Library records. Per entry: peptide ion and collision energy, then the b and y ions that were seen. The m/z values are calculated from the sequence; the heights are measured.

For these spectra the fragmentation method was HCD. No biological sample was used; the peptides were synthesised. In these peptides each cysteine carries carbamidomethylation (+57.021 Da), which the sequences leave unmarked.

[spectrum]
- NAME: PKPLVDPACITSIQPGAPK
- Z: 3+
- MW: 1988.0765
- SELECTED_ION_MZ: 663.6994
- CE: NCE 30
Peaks
147.113|7.0 <y1>
226.155|37.0 <b2>
235.142|3.0 <y5²⁺>
244.166|41.0 <y2>
315.203|2.0 <y3>
325.697|2.0 <b6²⁺>
409.742|7.0 <b8²⁺>
436.292|2.0 <b4>
449.753|3.0 <y9²⁺>
469.277|86.0 <y5>
489.758|26.0 <b9²⁺>
535.360|9.0 <b5>
546.299|9.0 <b10²⁺>
586.311|2.0 <y11²⁺>
596.823|7.0 <b11²⁺>
597.336|23.0 <y6>
650.387|18.0 <b6>
670.356|3.0 <y13²⁺>
710.420|27.0 <y7>
797.452|57.0 <y8>
818.477|21.0 <b8>
873.466|3.0 <b17²⁺>
882.472|8.0 <y17²⁺>
898.499|100.0 <y9>
978.508|30.0 <b9>
1011.583|21.0 <y10>
1091.592|9.0 <b10>
1171.614|11.0 <y11>
1192.639|3.0 <b11>

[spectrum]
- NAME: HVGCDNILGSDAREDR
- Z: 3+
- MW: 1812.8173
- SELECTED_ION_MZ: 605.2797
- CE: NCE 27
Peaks
175.119|11.0 <y1>
237.135|33.0 <b2>
290.146|7.0 <y2>
323.667|18.0 <y5²⁺>
453.207|1.0 <y8²⁺>
509.749|1.0 <y9²⁺>
569.214|2.0 <b5>
623.313|10.0 <y11²⁺>
646.327|2.0 <y5>
680.826|3.0 <y12²⁺>
683.257|1.0 <b6>
760.842|3.0 <y13²⁺>
761.354|2.0 <y6>
762.847|3.0 <b14²⁺>
789.352|100.0 <y14²⁺>
796.341|1.0 <b7>
820.360|6.0 <b15²⁺>
838.886|33.0 <y15²⁺>
1168.505|4.0 <b11>

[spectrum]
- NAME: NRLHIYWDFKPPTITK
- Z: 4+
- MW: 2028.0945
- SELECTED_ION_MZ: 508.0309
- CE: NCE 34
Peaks
147.113|14.9 <y1>
248.160|11.9 <y2>
261.151|19.4 <b4²⁺>
271.151|6.0 <b2>
280.176|3.0 <y5²⁺>
317.693|19.4 <b5²⁺>
328.703|40.3 <y6²⁺>
361.245|4.5 <y3>
384.235|9.0 <b3>
399.224|19.4 <b6²⁺>
462.292|6.0 <y4>
466.284|9.0 <y8²⁺>
490.926|6.0 <b11³⁺>
492.264|9.0 <b7²⁺>
521.294|74.6 <b4>
523.798|3.0 <y9²⁺>
549.778|67.2 <b8²⁺>
556.960|3.0 <b13³⁺>
559.345|34.3 <y5>
616.837|17.9 <y10²⁺>
623.312|7.5 <b9²⁺>
634.378|41.8 <b5>
656.398|100.0 <y6>
687.359|1.5 <b10²⁺>
698.369|6.0 <y11²⁺>
784.493|4.5 <y7>
797.442|17.9 <b6>
931.561|4.5 <y8>
1046.588|4.5 <y9>
1098.548|16.4 <b8>
1245.616|3.0 <b9>

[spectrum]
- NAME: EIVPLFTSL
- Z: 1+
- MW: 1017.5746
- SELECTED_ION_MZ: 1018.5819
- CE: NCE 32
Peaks
219.134|16.0 <y2>
243.134|30.0 <b2>
320.182|6.0 <y3>
342.202|12.0 <b3>
439.255|12.0 <b4>
467.250|17.0 <y4>
552.339|4.0 <b5>
580.334|2.0 <y5>
677.387|100.0 <y6>
699.408|6.0 <b6>
776.455|10.0 <y7>
800.455|3.0 <b7>
887.487|1.0 <b8>

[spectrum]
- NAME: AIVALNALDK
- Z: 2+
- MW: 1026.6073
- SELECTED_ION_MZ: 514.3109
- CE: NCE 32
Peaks
147.113|4.0 <y1>
185.128|100.0 <b2>
262.140|13.0 <y2>
284.197|30.0 <b3>
337.198|2.0 <y6²⁺>
355.234|10.0 <b4>
375.224|12.0 <y3>
422.250|7.0 <y8²⁺>
446.261|13.0 <y4>
468.318|1.0 <b5>
560.304|26.0 <y5>
582.361|3.0 <b6>
673.388|46.0 <y6>
744.425|84.0 <y7>
843.493|99.0 <y8>

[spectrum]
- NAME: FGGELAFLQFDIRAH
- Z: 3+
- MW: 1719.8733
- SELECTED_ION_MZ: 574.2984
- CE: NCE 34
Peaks
156.077|29.0 <y1>
205.097|50.0 <b2>
227.114|9.0 <y2>
248.653|8.0 <y4²⁺>
262.119|30.0 <b3>
306.167|2.0 <y5²⁺>
379.701|7.0 <y6²⁺>
383.215|19.0 <y3>
391.161|23.0 <b4>
443.730|8.0 <y7²⁺>
496.299|100.0 <y4>
500.272|14.0 <y8²⁺>
504.245|8.0 <b5>
573.806|11.0 <y9²⁺>
575.282|21.0 <b6>
609.325|9.0 <y10²⁺>
611.326|41.0 <y5>
665.867|6.0 <y11²⁺>
722.351|10.0 <b7>
758.394|70.0 <y6>
758.899|3.0 <y13²⁺>
787.410|5.0 <y14²⁺>
835.435|2.0 <b8>
886.453|64.0 <y7>
999.537|39.0 <y8>
1146.605|28.0 <y9>
1217.643|13.0 <y10>

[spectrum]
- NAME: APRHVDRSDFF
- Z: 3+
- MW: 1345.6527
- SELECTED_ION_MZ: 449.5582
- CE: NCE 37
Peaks
166.086|38.0 <y1>
169.097|1.0 <b2>
231.632|4.0 <b4²⁺>
313.155|1.0 <y2>
325.198|7.0 <b3>
338.680|2.0 <b6²⁺>
416.730|4.0 <b7²⁺>
460.246|3.0 <b8²⁺>
462.257|11.0 <b4>
517.760|100.0 <b9²⁺>
561.326|2.0 <b5>
589.789|2.0 <y9²⁺>
591.294|3.0 <b10²⁺>
638.315|10.0 <y10²⁺>
671.315|3.0 <y5>
676.353|9.0 <b6>
786.342|6.0 <y6>
885.410|2.0 <y7>
1022.469|2.0 <y8>

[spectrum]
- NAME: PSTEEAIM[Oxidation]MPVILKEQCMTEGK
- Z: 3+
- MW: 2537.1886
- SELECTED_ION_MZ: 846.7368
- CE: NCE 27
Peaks
147.113|40.0 <y1>
185.092|60.0 <b2>
204.134|60.0 <y2>
415.182|80.0 <b4>
434.225|20.0 <y4>
544.225|40.0 <b5>
565.265|40.0 <y5>
612.292|40.0 <y10²⁺>
615.262|100.0 <b6>
728.346|80.0 <b7>
766.894|80.0 <y13²⁺>
832.414|60.0 <y14²⁺>
853.354|40.0 <y7>
875.382|40.0 <b8>
905.932|40.0 <y15²⁺>
962.474|40.0 <y16²⁺>
982.397|100.0 <y8>
997.993|60.0 <y17²⁺>
1006.422|60.0 <b9>
1062.514|80.0 <y18²⁺>
1110.492|80.0 <y9>
1127.035|60.0 <y19²⁺>
1177.559|60.0 <y20²⁺>
1196.549|20.0 <b21²⁺>
1221.075|60.0 <y21²⁺>
1223.576|60.0 <y10>
1336.660|40.0 <y11>
1532.781|80.0 <y13>

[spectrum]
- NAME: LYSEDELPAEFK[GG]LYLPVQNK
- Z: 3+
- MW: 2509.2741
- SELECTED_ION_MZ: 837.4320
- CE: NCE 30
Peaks
147.113|2.0 <y1>
261.156|10.0 <y2>
277.155|31.0 <b2>
293.171|1.0 <y5²⁺>
364.187|7.0 <b3>
389.214|10.0 <y3>
488.283|3.0 <y4>
493.229|2.0 <b4>
585.336|100.0 <y5>
608.256|3.0 <b5>
608.856|5.0 <y9²⁺>
682.390|5.0 <y10²⁺>
698.420|31.0 <y6>
737.299|7.0 <b6>
746.912|2.0 <y11²⁺>
782.430|1.0 <y12²⁺>
830.956|71.0 <y13²⁺>
850.383|7.0 <b7>
861.483|35.0 <y7>
887.499|15.0 <y14²⁺>
952.020|3.0 <y15²⁺>
963.480|13.0 <b15²⁺>
974.567|29.0 <y8>
1009.533|6.0 <y16²⁺>
1061.541|1.0 <b17²⁺>
1074.055|3.0 <y17²⁺>
1117.571|18.0 <y18²⁺>
1147.515|2.0 <b10>
1199.102|2.0 <y19²⁺>
1216.705|7.0 <y9>
1363.773|7.0 <y10>
1492.816|3.0 <y11>
1536.722|1.0 <b12>
1563.853|2.0 <y12>
1649.806|2.0 <b13>
1660.906|19.0 <y13>

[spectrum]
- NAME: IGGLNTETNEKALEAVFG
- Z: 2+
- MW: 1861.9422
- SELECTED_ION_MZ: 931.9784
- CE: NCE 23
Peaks
171.113|2.0 <b2>
223.108|30.0 <y2>
228.134|7.0 <b3>
322.176|9.0 <y3>
341.218|6.0 <b4>
393.213|4.0 <y4>
455.261|8.0 <b5>
522.256|4.0 <y5>
539.282|3.0 <y10²⁺>
556.309|5.0 <b6>
614.812|5.0 <b12²⁺>
635.340|1.0 <y6>
671.354|5.0 <b13²⁺>
685.352|11.0 <b7>
735.875|20.0 <b14²⁺>
771.394|100.0 <b15²⁺>
786.399|6.0 <b8>
820.928|94.0 <b16²⁺>
834.472|3.0 <y8>
894.462|27.0 <b17²⁺>
900.442|3.0 <b9>
963.515|2.0 <y9>
1029.485|9.0 <b10>
1077.557|3.0 <y10>
1157.580|3.0 <b11>
1178.605|6.0 <y11>
1228.617|5.0 <b12>
1307.648|3.0 <y12>
1341.701|9.0 <b13>
1408.695|4.0 <y13>
1470.743|8.0 <b14>
1522.738|4.0 <y14>
1541.781|8.0 <b15>
1640.849|6.0 <b16>

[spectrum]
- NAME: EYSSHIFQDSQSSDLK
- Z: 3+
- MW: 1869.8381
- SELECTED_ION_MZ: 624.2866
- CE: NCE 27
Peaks
147.113|14.0 <y1>
260.197|48.0 <y2>
293.113|3.0 <b2>
339.177|4.0 <y6²⁺>
375.224|7.0 <y3>
462.256|22.0 <y4>
504.236|4.0 <y9²⁺>
549.288|100.0 <y5>
677.346|46.0 <y6>
702.841|9.0 <y12²⁺>
717.320|9.0 <b6>
746.357|10.0 <y13²⁺>
764.378|45.0 <y7>
789.873|59.0 <y14²⁺>
864.389|9.0 <b7>
871.405|14.0 <y15²⁺>
879.405|73.0 <y8>
1007.464|16.0 <y9>
1154.532|12.0 <y10>
1194.506|3.0 <b10>
1267.616|3.0 <y11>

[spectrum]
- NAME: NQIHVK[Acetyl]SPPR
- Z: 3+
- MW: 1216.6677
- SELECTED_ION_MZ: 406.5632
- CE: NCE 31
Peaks
175.119|27.0 <y1>
185.116|16.0 <y3²⁺>
228.632|6.0 <y4²⁺>
243.109|13.0 <b2>
272.172|39.0 <y2>
313.685|3.0 <y5²⁺>
356.193|2.0 <b3>
363.219|3.0 <y6²⁺>
369.224|98.0 <y3>
431.748|96.0 <y7²⁺>
456.257|100.0 <y4>
488.290|20.0 <y8²⁺>
592.320|2.0 <b5>
626.362|71.0 <y5>
725.430|74.0 <y6>
862.489|14.0 <y7>

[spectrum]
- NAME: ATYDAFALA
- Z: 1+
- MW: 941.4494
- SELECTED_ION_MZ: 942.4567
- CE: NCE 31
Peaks
173.092|30.0 <b2>
203.139|25.0 <y2>
451.182|100.0 <b4>
522.219|61.0 <b5>
669.288|46.0 <b6>
740.325|38.0 <b7>